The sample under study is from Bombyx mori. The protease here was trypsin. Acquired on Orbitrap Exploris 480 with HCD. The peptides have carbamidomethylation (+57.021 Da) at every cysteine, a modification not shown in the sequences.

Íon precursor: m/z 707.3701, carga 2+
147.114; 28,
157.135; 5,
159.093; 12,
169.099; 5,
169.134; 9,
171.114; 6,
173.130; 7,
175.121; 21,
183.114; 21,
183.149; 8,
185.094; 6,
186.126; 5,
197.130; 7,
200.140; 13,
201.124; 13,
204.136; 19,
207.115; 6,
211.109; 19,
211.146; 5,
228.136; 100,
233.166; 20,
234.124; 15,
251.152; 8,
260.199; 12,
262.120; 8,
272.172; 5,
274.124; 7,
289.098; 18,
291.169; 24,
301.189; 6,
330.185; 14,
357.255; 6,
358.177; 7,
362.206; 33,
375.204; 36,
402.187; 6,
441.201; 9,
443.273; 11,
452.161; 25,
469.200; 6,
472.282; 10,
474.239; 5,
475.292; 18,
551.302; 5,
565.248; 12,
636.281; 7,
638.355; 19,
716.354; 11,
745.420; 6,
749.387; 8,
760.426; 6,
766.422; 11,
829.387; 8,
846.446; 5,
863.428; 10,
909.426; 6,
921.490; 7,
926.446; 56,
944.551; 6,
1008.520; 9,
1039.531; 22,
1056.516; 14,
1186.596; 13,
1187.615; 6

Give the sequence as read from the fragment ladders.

The precursor ion (m/z 707.3701, charge 2+) has a neutral mass of 1412.726 Da.

y ions, from the C-terminus, starting at water plus a proton (19.018):
y1 147.114: +128.096 = K
y2 204.136: +57.022 = G
y3 291.169: +87.033 = S
y4 362.206: +71.037 = A
y5 475.292: +113.086 = L/I
y6 638.355: +163.063 = Y
y7 766.422: +128.067 = Q
y8 926.446: +160.024 = C(+57.02)
y9 1039.531: +113.085 = L/I
y10 1186.596: +147.065 = F
Subtract the last y ion from the whole peptide (MH+): 227.14 = tentatively A + R, or L/I + N, or Q + V, order unknown

The b series goes from the N-terminus, and its starting value is a proton (1.007):
b2 228.136: +227.129 = tentatively A + R, or L/I + N, or Q + V, order unknown
b3 375.204: +147.068 = F

Reading, N- to C-terminus: <227.129>FLCQYLASGK (unresolved stretches are given as masses). Leu and Ile weigh the same, so both are written L.

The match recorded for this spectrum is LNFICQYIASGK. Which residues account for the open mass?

227.129 = LN (calculated 227.127)
Peptide mass: 1412.712 Da (calculated).

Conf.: 0.99
Assigned peaks: 228.14: b2, 926.45: y8, 375.20: b3, 362.21: y4, 147.11: y1, 452.16: int. CQY, 291.17: y3, 1039.53: y9, 211.11: b2-NH3, 204.14: y2, 638.36: y6, 289.10: int. CQ, 475.29: y5, 234.12: int. NF-CO, 200.14: a2, 1186.60: y10, 565.25: int. ICQY, 766.42: y7, 749.39: y7-NH3, 262.12: int. NF, 274.12: int. IC, 358.18: b3-NH3, 909.43: y8-NH3, 186.13: y2-H2O